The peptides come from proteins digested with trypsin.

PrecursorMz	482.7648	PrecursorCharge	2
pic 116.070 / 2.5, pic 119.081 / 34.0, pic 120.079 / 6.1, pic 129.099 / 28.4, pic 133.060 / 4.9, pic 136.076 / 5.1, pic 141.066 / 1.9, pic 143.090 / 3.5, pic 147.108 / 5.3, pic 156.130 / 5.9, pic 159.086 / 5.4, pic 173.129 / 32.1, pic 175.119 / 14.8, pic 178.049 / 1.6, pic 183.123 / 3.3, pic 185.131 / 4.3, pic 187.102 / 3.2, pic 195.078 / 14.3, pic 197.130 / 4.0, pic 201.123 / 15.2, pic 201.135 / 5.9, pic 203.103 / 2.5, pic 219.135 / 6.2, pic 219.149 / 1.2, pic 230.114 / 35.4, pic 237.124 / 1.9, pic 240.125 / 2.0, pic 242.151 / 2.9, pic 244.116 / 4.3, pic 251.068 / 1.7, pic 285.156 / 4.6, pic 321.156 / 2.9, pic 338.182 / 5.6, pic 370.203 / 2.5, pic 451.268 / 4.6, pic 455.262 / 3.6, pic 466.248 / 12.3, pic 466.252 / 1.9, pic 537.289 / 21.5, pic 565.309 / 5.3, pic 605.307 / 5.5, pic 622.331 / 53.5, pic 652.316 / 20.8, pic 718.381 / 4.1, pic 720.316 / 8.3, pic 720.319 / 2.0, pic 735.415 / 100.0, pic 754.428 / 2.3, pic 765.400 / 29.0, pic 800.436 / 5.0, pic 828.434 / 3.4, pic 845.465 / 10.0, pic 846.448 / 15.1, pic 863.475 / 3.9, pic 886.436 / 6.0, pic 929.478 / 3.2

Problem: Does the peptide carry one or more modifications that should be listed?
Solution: No, none to report.

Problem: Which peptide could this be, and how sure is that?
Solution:
  TQLGNLYR | near certain

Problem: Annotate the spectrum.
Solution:
* 136.076 = immonium Y
* 175.119 = y1
* 230.114 = b2
* 242.151 = internal QL
* 285.156 = internal LGN
* 321.156 = y2-NH3
* 338.182 = y2
* 451.268 = y3
* 565.309 = y4
* 605.307 = y5-NH3
* 622.331 = y5
* 718.381 = y6-NH3
* 735.415 = y6
* 846.448 = y7-NH3
* 863.475 = y7